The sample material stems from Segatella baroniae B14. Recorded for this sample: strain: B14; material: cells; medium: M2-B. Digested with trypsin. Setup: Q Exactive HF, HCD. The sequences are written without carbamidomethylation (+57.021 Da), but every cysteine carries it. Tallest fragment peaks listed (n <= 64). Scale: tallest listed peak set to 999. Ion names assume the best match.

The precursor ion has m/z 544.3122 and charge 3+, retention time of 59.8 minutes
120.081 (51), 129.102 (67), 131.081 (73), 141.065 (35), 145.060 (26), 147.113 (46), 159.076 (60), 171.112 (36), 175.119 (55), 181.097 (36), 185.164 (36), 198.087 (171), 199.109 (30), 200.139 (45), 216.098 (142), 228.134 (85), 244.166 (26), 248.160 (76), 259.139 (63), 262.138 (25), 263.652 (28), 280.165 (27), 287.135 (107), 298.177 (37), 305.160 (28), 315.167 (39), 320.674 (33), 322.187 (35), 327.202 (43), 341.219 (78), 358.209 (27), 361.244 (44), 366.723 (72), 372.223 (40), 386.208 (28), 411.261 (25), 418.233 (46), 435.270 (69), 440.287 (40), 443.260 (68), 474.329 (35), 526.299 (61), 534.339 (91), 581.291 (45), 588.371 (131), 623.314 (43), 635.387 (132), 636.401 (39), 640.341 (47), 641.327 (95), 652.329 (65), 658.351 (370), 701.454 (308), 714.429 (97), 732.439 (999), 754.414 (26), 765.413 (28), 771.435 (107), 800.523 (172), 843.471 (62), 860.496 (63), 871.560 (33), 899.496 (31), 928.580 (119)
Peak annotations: {"175.12": "y1 +R", "322.19": "y2 +F", "435.27": "y3 +L", "534.34": "y4 +V", "635.39": "y5 +T", "732.44": "y6 +P", "366.72": "y6^2", "860.50": "y7 +Q", "200.14": "b2 +KA", "372.22": "b4 +AT", "443.26": "b5 +A", "658.35": "b7 +TN", "771.44": "b8 +L", "899.50": "b9 +Q", "305.16": "y2-NH3", "714.43": "y6-H2O", "358.21": "y6-NH3^2", "843.47": "y7-NH3", "526.30": "b6-H2O", "263.65": "b6-H2O^2", "640.34": "b7-H2O", "641.33": "b7-NH3", "320.67": "b7-H2O^2", "754.41": "b8-NH3", "171.11": "int(PT-CO)", "181.10": "int(PT-H2O)", "199.11": "int(PT)", "228.13": "int(NL)", "280.17": "int(PTV-H2O)", "298.18": "int(PTV)", "315.17": "int(AATA)", "411.26": "int(PTVL)", "120.08": "immonium F"}
Candidate: KAATATNLQPTVLFR
Confidence: very strong, 99%
Formula: C73H123N21O21 | Precursor error: -3.3 ppm | Intensity explained: 58% | Bonds covered: 11 of 14 | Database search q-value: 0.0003 | Species: Segatella baroniae | Order not shown by the fragments: K1-A2, A3-T4, T6-N7
Apparently also in the isolation window: ASGAVINLITK (2+, m/z 543.83): y1 147.11, b2 159.08, b3 216.10, y2 248.16, b4 287.14, y3 361.24, y4 474.33, y5 588.37, y6 701.45, y7 800.52, y8 871.56, y9 928.58